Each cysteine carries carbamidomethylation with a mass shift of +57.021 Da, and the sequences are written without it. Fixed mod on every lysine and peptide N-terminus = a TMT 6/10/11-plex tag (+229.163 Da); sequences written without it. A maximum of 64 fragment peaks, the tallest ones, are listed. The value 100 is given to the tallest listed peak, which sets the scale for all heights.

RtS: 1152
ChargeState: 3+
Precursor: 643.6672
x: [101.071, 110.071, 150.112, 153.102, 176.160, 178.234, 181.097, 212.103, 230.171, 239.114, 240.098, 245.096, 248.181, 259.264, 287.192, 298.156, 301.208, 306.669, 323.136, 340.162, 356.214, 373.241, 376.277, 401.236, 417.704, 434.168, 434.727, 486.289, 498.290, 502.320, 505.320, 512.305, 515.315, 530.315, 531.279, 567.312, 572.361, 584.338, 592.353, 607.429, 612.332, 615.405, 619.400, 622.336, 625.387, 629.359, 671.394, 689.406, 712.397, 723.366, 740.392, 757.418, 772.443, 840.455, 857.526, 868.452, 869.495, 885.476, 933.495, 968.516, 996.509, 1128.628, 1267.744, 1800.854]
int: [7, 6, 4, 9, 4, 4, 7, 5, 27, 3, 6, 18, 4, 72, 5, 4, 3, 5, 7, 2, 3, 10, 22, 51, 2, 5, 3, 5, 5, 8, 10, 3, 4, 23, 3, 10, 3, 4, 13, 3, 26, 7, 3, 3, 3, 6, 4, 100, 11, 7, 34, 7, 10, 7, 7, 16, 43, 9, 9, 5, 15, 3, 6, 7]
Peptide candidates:
  GNPNQQQPM[Oxidation]PSEK: 0.99
Modifications: oxidation on M9
Calculated mass: 1927.9828 Da
Precursor mass error: -1.5 ppm
Explained intensity: 64%
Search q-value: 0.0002
Protein: Spore germination protein B3 (gerBC, P39571)
Species: Bacillus subtilis
Observed mass: 1927.980 Da
Stretches of unproven order: P8-M9
Fragment assignments:
mz,ion
376.277,y1
505.320,y2
592.353,y3
689.406,y4
933.495,y6
531.279,y7^2
287.192,b1
401.236,b2
498.290,b3
612.332,b4
740.392,b5
868.452,b6
996.509,b7
671.394,y4-H2O
772.443,y5-CH4SO
869.495,y6-CH4SO
723.366,b5-NH3
373.241,a2
584.338,a4
712.397,a5
840.455,a6
968.516,a7
622.336,precursor-CH4SO^3
212.103,int(NP)
245.096,int(PM[Oxidation])
340.162,int(PNQ)
101.071,imm Q
230.171,whole tag

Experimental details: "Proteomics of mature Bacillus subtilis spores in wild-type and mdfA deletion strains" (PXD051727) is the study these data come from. Taxon: Bacillus subtilis PY79. Experimental condition: strain: PY79; material: mature spores; extract: high pH reversed-phase peptide fraction; fraction: 2. Cleaved with trypsin. Instrument | Orbitrap Fusion.